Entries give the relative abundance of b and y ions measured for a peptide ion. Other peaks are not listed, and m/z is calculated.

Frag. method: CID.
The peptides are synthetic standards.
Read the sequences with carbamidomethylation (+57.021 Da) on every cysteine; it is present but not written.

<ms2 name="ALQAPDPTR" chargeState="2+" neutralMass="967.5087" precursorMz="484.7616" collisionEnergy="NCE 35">
<mzs>175.119 185.128 276.167 293.153 313.187 328.672 373.219 384.224 392.701 449.243 488.246 585.299 596.304 656.336 693.357 784.395 794.404 897.479</mzs>
<intensities>1 9 1 9 30 1 10 96 58 2 1 100 3 53 1 13 1 1</intensities>
<annotation>"y1" "b2" "y2" "y5^2" "b3" "y6^2" "y3" "b4" "y7^2" "y8^2" "y4" "y5" "b6" "y6" "b7" "y7" "b8" "y8"</annotation>
</ms2>

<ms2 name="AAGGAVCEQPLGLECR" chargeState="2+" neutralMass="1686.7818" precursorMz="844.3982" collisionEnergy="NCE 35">
<mzs>257.124 328.162 335.150 427.230 464.192 551.271 577.276 587.261 631.287 634.298 680.821 716.303 716.340 744.850 747.382 773.361 808.880 941.415 972.493 1054.499 1101.536 1111.520 1224.604 1261.566 1353.647 1360.635 1431.672 1513.677 1545.715</mzs>
<intensities>3 10 27 21 42 1 46 8 6 84 10 25 25 22 10 48 5 4 40 47 34 27 40 100 15 25 2 6 1</intensities>
<annotation>"b4" "b5" "y2" "b6" "y3" "y9^2" "y4" "b7" "y10^2" "y5" "y11^2" "b8" "y12^2" "y13^2" "y6" "y14^2" "y15^2" "b10" "y8" "b11" "y9" "b12" "b13" "y10" "b14" "y11" "y12" "b15" "y14"</annotation>
</ms2>

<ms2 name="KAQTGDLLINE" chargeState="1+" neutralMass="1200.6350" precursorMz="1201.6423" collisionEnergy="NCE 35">
<mzs>375.187 429.246 486.267 488.271 601.294 601.356 714.378 716.383 773.404 827.462 874.452 940.546 1002.510 1054.589 1073.547</mzs>
<intensities>1 1 2 1 27 27 17 1 1 49 3 100 4 39 5</intensities>
<annotation>"y3" "b4" "b5" "y4" "b6" "y5" "b7" "y6" "y7" "b8" "y8" "b9" "y9" "b10" "y10"</annotation>
</ms2>

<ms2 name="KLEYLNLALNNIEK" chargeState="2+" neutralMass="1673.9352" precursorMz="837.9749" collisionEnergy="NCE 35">
<mzs>242.186 276.155 371.229 389.239 473.274 503.282 529.816 534.292 571.332 586.837 617.325 643.859 647.376 652.864 700.401 717.385 730.409 761.419 764.922 773.927 801.446 874.503 914.531 945.540 1028.573 1058.625 1141.658 1172.667 1286.710 1304.721 1399.794 1433.763 1528.837 1546.848</mzs>
<intensities>1 7 9 7 1 13 1 12 1 4 38 14 33 3 12 1 53 11 3 4 100 33 46 32 99 32 51 14 16 47 26 41 20 26</intensities>
<annotation>"b2" "y2" "b3" "y3" "b8^2" "y4" "b9^2" "b4" "y10^2" "b10^2" "y5" "b11^2" "b5" "y11^2" "b12^2" "y12^2" "y6" "b6" "b13^2" "y13^2" "y7" "b7" "y8" "b8" "y9" "b9" "y10" "b10" "b11" "y11" "b12" "y12" "b13" "y13"</annotation>
</ms2>

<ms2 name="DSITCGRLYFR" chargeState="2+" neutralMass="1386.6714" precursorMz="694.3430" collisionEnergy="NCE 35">
<mzs>203.066 316.150 322.187 377.722 395.679 406.232 417.198 452.221 485.251 486.248 533.753 536.771 577.229 593.313 598.335 607.287 634.250 636.830 754.436 790.351 811.457 903.435 971.488 1066.499 1072.536 1185.620 1213.567 1272.652</mzs>
<intensities>1 1 1 1 1 1 1 1 2 1 1 2 1 1 4 1 1 100 1 2 1 1 1 3 1 2 5 1</intensities>
<annotation>"b2" "b3" "y2" "y5^2" "b7^2" "y6^2" "b4" "b8^2" "y3" "y7^2" "b9^2" "y8^2" "b5" "y9^2" "y4" "b10^2" "b6" "y10^2" "y5" "b7" "y6" "b8" "y7" "b9" "y8" "y9" "b10" "y10"</annotation>
</ms2>